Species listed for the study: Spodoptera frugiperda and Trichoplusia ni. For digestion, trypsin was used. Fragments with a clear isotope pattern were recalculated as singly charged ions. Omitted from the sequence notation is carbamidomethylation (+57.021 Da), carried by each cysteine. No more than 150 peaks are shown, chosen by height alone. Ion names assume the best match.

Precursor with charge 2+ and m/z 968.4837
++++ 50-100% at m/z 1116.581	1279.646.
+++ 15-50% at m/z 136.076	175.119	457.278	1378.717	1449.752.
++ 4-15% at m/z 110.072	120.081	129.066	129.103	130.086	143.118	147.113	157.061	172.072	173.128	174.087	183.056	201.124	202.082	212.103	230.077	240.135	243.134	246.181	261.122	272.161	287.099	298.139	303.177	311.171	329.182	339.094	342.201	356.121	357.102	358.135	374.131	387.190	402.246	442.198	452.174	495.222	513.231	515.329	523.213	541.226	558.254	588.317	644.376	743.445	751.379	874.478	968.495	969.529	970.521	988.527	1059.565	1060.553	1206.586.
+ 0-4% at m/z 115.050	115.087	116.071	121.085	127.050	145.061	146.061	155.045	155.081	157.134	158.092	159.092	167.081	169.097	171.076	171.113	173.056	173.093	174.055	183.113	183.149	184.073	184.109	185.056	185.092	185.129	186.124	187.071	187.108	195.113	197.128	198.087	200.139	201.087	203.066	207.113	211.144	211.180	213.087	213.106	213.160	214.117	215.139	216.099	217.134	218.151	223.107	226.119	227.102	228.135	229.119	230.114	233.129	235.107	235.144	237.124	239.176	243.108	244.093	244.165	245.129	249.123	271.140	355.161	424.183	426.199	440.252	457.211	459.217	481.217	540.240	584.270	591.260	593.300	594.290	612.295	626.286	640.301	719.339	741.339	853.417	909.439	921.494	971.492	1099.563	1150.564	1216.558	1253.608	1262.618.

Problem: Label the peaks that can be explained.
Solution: internal-GA = 129.066, imm Y = 136.076, internal-AV-CO = 143.118, b(2)-NH3 = 155.045, internal-LA-CO = 157.134, y(1)-NH3 = 158.092, internal-AV = 171.113, b(2) = 172.072, internal-SL-CO = 173.128, y(1) = 175.119, internal-SL-H2O = 183.113, internal-DS-H2O = 185.056, internal-LA = 185.129, internal-VQ-CO = 200.139, internal-SL = 201.124, internal-ND-CO = 202.082, internal-DS = 203.066, internal-LV = 213.160, internal-EL-CO = 215.139, internal-VQ = 228.135, internal-VE = 229.119, internal-ND = 230.077, internal-GAN = 243.108, internal-EL = 243.134, internal-SLA = 272.161, b(3) = 287.099, y(2) = 303.177, internal-VEL = 342.201, b(4)-H2O = 356.121, b(4)-NH3 = 357.102, b(4) = 374.131, internal-DSLA = 387.190, y(3) = 402.246, y(4) = 515.329, b(6)-H2O = 540.240, b(6)-NH3 = 541.226, b(6) = 558.254, b(7)-NH3 = 640.301, y(5) = 644.376, y(6) = 743.445, y(7) = 874.478, y(8)-H2O = 970.521, y(8)-NH3 = 971.492, y(8) = 988.527, y(9) = 1059.565, y(10)-NH3 = 1099.563, y(10) = 1116.581, y(11)-NH3 = 1262.618, y(11) = 1279.646, y(12) = 1378.717, y(13) = 1449.752

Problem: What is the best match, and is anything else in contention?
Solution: GNDSLAVYGANMVELVQR (confidence 0.99)

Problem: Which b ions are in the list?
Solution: b2, b3, b4 and b6.